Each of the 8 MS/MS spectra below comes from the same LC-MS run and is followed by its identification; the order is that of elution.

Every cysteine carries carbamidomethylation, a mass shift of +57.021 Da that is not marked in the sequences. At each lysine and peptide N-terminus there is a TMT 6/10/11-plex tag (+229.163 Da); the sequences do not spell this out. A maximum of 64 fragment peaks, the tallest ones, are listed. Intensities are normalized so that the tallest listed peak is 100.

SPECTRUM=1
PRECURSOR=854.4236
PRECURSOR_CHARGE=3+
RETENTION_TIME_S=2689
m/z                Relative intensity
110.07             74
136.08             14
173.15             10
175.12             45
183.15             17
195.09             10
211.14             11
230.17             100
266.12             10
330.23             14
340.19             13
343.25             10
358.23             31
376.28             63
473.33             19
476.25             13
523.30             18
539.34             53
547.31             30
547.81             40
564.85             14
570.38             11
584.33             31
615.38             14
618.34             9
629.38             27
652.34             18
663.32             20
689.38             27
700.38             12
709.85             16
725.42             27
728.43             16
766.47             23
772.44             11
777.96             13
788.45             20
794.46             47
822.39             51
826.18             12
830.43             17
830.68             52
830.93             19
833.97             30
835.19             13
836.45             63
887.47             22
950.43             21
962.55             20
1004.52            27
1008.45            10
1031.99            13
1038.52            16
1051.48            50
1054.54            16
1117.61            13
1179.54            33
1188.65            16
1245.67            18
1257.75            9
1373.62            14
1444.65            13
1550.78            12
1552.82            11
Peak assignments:
| m/z | ion |
|---|---|
| 110.07 | imm. H |
| 136.08 | imm. Y |
| 175.12 | y1 |
| 230.17 | tag ion |
| 266.12 | internal AGH |
| 330.23 | a1 |
| 358.23 | b1 |
| 618.34 | b3 |
| 663.32 | y6 |
| 689.38 | b4 |
| 788.45 | b5 |
| 950.43 | y9 |
| 1004.52 | b7 |
| 1051.48 | y10 |
| 1117.61 | b8 |
| 1179.54 | y11 |
| 1188.65 | b9 |
| 1245.67 | b10 |
| 1373.62 | y13 |
| 1444.65 | y14 |
Top hit: QPYAVSELAGHQTSAESWGTGR
Posterior probability: 99%

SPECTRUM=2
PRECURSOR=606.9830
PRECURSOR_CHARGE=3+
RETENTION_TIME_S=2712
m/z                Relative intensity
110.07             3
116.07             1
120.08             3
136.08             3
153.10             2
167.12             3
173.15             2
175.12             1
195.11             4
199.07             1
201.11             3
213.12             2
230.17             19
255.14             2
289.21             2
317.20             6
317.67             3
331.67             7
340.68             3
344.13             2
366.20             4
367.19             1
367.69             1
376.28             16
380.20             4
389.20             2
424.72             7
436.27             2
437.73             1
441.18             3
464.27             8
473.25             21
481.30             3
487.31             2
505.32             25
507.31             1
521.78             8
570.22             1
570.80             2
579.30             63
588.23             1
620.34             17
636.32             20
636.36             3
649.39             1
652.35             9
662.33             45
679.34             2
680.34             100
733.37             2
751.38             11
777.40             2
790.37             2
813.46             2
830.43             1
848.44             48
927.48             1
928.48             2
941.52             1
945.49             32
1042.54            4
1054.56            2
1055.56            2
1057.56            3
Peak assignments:
| m/z | ion |
|---|---|
| 120.08 | imm. F |
| 167.12 | internal PP-28 |
| 195.11 | internal PP |
| 230.17 | tag ion |
| 289.21 | a1 |
| 317.20 | b1 |
| 344.13 | internal PMD |
| 367.19 | y4-18(2+) |
| 376.28 | y1 |
| 424.72 | y5(2+) |
| 436.27 | a2 |
| 441.18 | internal PPMD |
| 464.27 | b2 |
| 473.25 | y6(2+) |
| 487.31 | y2-18 |
| 505.32 | y2 |
| 521.78 | y7(2+) |
| 570.22 | internal PPMDE |
| 579.30 | b3 |
| 620.34 | y3 |
| 652.35 | a4 |
| 662.33 | b4-18 |
| 680.34 | b4 |
| 733.37 | y4-18 |
| 751.38 | y4 |
| 777.40 | b5 |
| 830.43 | y5-18 |
| 848.44 | y5 |
| 927.48 | y6-18 |
| 928.48 | y6-18 isotope |
| 945.49 | y6 |
| 1042.54 | y7 |
Top hit: SFDTPPPPMDEK
Posterior probability: 99%

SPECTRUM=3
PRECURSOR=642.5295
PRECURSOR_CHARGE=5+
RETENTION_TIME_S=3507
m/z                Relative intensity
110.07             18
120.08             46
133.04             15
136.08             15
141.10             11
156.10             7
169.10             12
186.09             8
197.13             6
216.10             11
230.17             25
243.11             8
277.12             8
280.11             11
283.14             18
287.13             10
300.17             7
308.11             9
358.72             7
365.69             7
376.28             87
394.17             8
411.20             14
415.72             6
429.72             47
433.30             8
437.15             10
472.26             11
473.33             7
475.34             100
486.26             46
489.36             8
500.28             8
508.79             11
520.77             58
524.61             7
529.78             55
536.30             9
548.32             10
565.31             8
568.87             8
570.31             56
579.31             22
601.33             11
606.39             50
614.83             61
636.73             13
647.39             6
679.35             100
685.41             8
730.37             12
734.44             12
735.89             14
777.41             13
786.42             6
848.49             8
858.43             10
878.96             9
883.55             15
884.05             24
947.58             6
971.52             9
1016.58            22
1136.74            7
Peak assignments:
| m/z | ion |
|---|---|
| 110.07 | imm. H |
| 120.08 | imm. F |
| 133.04 | imm. C(cam) |
| 136.08 | imm. Y |
| 141.10 | internal PA-28 |
| 169.10 | internal PA |
| 186.09 | internal NA |
| 216.10 | internal TN |
| 230.17 | tag ion |
| 243.11 | internal NQ |
| 277.12 | internal FE |
| 280.11 | internal CF-28 |
| 283.14 | internal PAN |
| 287.13 | internal TNA |
| 308.11 | internal CF |
| 365.69 | b4(2+) |
| 376.28 | y1 |
| 411.20 | internal PANQ |
| 429.72 | b5(2+) |
| 437.15 | internal CFE |
| 475.34 | y2 |
| 486.26 | b6(2+) |
| 500.28 | y7-17(2+) |
| 508.79 | y7(2+) |
| 520.77 | b7-18(2+) |
| 529.78 | b7(2+) |
| 570.31 | b8-18(2+) |
| 579.31 | b8(2+) |
| 601.33 | b3 |
| 606.39 | y3 |
| 614.83 | b9(2+) |
| 679.35 | b10(2+) |
| 730.37 | b4 |
| 734.44 | y4 |
| 735.89 | b11(2+) |
| 777.41 | b12-18(2+) |
| 786.42 | b12(2+) |
| 848.49 | y5 |
| 858.43 | b5 |
| 878.96 | b14(2+) |
| 971.52 | b6 |
| 1016.58 | y7 |
Top hit: AYHEQLSVAEITNACFEPANQMVK
Posterior probability: 99%

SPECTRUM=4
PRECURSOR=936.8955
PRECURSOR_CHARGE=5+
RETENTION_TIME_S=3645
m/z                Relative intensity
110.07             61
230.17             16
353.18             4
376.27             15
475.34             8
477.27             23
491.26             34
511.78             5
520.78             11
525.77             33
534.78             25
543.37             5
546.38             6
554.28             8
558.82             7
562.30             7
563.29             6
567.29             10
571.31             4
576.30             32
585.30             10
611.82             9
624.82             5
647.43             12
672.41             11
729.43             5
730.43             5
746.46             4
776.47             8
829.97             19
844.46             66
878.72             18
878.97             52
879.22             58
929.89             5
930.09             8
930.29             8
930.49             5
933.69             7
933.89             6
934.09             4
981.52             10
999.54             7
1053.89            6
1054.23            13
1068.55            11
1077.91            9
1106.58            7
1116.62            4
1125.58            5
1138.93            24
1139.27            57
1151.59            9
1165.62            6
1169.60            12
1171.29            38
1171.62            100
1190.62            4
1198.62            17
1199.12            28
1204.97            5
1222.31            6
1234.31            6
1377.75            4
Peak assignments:
| m/z | ion |
|---|---|
| 110.07 | imm. H |
| 230.17 | tag ion |
| 353.18 | internal PPSA |
| 376.27 | y1 |
| 475.34 | y2 |
| 491.26 | b7(2+) |
| 525.77 | b8-18(2+) |
| 534.78 | b8(2+) |
| 543.37 | b3 |
| 546.38 | y3 |
| 576.30 | b9-18(2+) |
| 585.30 | b9(2+) |
| 624.82 | b10-18(2+) |
| 647.43 | y4 |
| 672.41 | b4 |
| 729.43 | b5 |
| 776.47 | y5 |
| 829.97 | y13(2+) |
| 844.46 | b6 |
| 878.97 | y14-17(2+) |
| 981.52 | b7 |
| 999.54 | y23(3+) |
| 1053.89 | y24(3+) |
| 1054.23 | y24(3+) isotope |
| 1068.55 | b8 |
| 1106.58 | y26(3+) |
| 1138.93 | y27(3+) |
| 1139.27 | y27(3+) isotope |
| 1151.59 | b9-18 |
| 1169.60 | b9 |
| 1171.29 | y28(3+) |
| 1171.62 | y28(3+) isotope |
| 1198.62 | y19(2+) |
| 1199.12 | y19(2+) isotope |
| 1204.97 | y29(3+) |
Top hit: LSLEGDHSTPPSAYGSVKPYTNFDAERDALNIETAVK
Posterior probability: 99%

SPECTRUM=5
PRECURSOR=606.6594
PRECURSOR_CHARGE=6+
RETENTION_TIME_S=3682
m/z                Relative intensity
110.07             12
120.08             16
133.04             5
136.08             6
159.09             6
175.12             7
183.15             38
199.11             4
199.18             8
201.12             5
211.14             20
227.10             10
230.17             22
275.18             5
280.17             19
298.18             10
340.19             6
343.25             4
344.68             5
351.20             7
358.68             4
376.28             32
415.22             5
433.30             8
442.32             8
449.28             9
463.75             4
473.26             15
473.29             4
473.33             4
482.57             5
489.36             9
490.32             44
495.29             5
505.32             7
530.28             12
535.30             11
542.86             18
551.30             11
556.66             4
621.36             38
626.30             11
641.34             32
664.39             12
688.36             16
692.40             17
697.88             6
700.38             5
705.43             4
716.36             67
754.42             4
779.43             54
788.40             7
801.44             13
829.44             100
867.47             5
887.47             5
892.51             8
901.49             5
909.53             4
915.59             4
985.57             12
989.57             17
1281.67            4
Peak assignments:
| m/z | ion |
|---|---|
| 110.07 | imm. H |
| 133.04 | imm. C(cam) |
| 136.08 | imm. Y |
| 175.12 | y1 |
| 230.17 | tag ion |
| 449.28 | y5(2+) |
| 535.30 | y7(2+) |
| 551.30 | b3 |
| 641.34 | y9(2+) |
| 664.39 | b4 |
| 697.88 | y10(2+) |
| 754.42 | y11(2+) |
| 867.47 | y13(2+) |
| 1281.67 | y9 |
Top hit: YASICQQNGIVPIVEPEILPDGDHDLKR
Posterior probability: 90%

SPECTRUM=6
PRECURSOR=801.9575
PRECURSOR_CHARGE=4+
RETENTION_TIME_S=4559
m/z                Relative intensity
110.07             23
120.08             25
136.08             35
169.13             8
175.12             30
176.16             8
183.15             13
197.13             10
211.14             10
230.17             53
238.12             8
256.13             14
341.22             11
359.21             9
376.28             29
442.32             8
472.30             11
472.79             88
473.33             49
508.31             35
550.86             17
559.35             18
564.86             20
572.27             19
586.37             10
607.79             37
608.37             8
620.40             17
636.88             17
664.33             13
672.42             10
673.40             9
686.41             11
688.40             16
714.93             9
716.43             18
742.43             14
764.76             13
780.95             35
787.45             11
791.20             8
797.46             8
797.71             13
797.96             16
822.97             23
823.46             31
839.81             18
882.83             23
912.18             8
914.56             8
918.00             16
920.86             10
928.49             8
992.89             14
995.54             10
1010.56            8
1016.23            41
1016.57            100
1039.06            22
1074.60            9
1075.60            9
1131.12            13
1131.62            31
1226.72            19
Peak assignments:
| m/z | ion |
|---|---|
| 175.12 | y1 |
| 230.17 | tag ion |
| 359.21 | b1 |
| 472.30 | b2 |
| 472.79 | b4(2+) |
| 508.31 | b5(2+) |
| 559.35 | y5 |
| 564.86 | b6(2+) |
| 608.37 | b7(2+) |
| 636.88 | b8(2+) |
| 686.41 | b9(2+) |
| 688.40 | y6 |
| 714.93 | b10(2+) |
| 716.43 | y10(2+) |
| 780.95 | y11(2+) |
| 797.46 | parent-18(4+) |
| 797.71 | parent-17(4+) |
| 797.96 | parent-17(4+) isotope |
| 822.97 | b12(2+) |
| 823.46 | b12(2+) isotope |
| 839.81 | b17(3+) |
| 882.83 | b18(3+) |
| 914.56 | y8 |
| 995.54 | y16(2+) |
| 1039.06 | y17(2+) |
| 1074.60 | y9 |
| 1075.60 | y9 isotope |
| 1131.12 | y19(2+) |
| 1131.62 | y19(2+) isotope |
Top hit: EIKDAISGVGTDEKCLIEILASR
Posterior probability: 99%

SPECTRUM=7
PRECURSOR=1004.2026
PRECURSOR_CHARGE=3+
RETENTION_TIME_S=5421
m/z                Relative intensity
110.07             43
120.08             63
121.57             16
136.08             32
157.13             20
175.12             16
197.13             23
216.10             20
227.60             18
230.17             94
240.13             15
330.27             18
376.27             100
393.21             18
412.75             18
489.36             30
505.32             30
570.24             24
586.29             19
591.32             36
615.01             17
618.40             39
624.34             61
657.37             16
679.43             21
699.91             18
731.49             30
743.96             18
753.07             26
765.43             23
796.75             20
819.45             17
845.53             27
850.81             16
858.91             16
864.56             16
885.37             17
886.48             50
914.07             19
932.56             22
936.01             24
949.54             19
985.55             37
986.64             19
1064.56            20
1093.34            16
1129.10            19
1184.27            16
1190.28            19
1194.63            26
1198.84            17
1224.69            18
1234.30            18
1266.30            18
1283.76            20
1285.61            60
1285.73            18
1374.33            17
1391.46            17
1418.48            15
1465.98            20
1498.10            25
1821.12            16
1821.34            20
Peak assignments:
| m/z | ion |
|---|---|
| 136.08 | imm. Y |
| 230.17 | tag ion |
| 376.27 | y1 |
| 505.32 | y2 |
| 570.24 | internal PVEDE |
| 618.40 | y3 |
| 731.49 | y4 |
| 765.43 | y12(2+) |
| 796.75 | y20(3+) |
| 986.64 | y7 |
| 1194.63 | y20(2+) |
| 1285.61 | b9 |
Top hit: MVYSTCSLNPVEDEAVIAALLEK
Posterior probability: 90%

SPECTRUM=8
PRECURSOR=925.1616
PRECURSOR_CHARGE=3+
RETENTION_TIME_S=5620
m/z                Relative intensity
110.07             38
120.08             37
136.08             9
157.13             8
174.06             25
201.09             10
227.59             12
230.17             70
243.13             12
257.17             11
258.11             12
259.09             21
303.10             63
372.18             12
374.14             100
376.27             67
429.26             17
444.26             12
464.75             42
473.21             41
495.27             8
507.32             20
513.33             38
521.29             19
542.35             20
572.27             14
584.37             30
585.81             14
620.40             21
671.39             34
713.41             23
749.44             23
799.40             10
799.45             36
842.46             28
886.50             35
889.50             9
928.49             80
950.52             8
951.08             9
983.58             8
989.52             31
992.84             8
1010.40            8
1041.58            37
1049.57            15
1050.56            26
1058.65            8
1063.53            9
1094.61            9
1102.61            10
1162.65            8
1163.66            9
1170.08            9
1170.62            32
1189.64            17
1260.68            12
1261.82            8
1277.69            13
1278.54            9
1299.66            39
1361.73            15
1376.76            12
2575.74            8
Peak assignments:
| m/z | ion |
|---|---|
| 110.07 | imm. H |
| 120.08 | imm. F |
| 201.09 | internal EA |
| 230.17 | tag ion |
| 243.13 | internal LE |
| 257.17 | y2(2+) |
| 258.11 | internal EQ |
| 259.09 | internal EE |
| 372.18 | internal ELE |
| 376.27 | y1 |
| 429.26 | b2 |
| 495.27 | y6(2+) |
| 513.33 | y2 |
| 542.35 | b3 |
| 584.37 | y3 |
| 671.39 | b4 |
| 713.41 | y4 |
| 799.45 | b5 |
| 842.46 | y5 |
| 928.49 | b6 |
| 989.52 | y6 |
| 1041.58 | b7 |
| 1102.61 | y7 |
| 1170.62 | b8 |
| 1189.64 | y8 |
| 1260.68 | y9 |
| 1299.66 | b9 |
| 1361.73 | y10 |
Top hit: AQLEQELEELTASLFEEAHK
Posterior probability: 99%

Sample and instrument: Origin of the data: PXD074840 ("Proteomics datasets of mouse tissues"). Species: Mus musculus. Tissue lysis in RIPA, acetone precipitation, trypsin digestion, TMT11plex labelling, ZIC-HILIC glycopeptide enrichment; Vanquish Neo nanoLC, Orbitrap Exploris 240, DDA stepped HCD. The protein sample was treated with trypsin for digestion. Instrument: Orbitrap Exploris 240; fragmentation: HCD.